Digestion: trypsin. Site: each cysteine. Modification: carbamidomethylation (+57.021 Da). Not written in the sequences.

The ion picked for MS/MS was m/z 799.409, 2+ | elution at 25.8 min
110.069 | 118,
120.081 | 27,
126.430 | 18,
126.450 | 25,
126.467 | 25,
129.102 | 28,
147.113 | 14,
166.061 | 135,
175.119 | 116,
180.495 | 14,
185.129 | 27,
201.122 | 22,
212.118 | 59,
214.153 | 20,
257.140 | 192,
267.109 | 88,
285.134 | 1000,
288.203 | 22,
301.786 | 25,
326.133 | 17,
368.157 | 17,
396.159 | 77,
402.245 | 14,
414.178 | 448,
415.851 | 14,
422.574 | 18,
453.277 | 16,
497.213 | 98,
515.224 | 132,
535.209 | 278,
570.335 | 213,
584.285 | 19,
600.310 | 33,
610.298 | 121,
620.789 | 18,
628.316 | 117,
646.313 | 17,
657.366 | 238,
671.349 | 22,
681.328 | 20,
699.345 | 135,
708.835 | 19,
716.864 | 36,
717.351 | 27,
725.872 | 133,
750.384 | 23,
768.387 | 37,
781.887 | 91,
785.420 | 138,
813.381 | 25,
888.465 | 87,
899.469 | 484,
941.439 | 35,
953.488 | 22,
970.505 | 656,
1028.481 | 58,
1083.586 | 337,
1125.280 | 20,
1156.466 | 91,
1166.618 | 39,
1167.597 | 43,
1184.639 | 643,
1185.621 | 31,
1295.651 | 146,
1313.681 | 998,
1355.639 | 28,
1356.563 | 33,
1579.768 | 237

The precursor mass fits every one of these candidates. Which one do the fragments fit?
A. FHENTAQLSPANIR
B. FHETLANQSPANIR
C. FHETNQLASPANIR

Option: B; peptide: FHETLANQSPANIR.

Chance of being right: 0.99
Peaks accounted for: 110.07 = H immonium, 120.08 = F immonium, 175.12 = y1, 185.13 = internal LA, 257.14 = a2, 267.11 = internal HE, 285.13 = b2, 288.20 = y2, 368.16 = internal HET, 402.25 = y3, 414.18 = b3, 497.21 = b4-18, 515.22 = b4, 570.34 = y5, 610.30 = b5-18, 657.37 = y6, 671.35 = a6, 681.33 = b6-18, 699.35 = b6, 716.86 = y13-18^2, 725.87 = y13^2, 785.42 = y7, 813.38 = b7, 899.47 = y8, 941.44 = b8, 970.51 = y9, 1028.48 = b9, 1083.59 = y10, 1166.62 = y11-18, 1184.64 = y11, 1313.68 = y12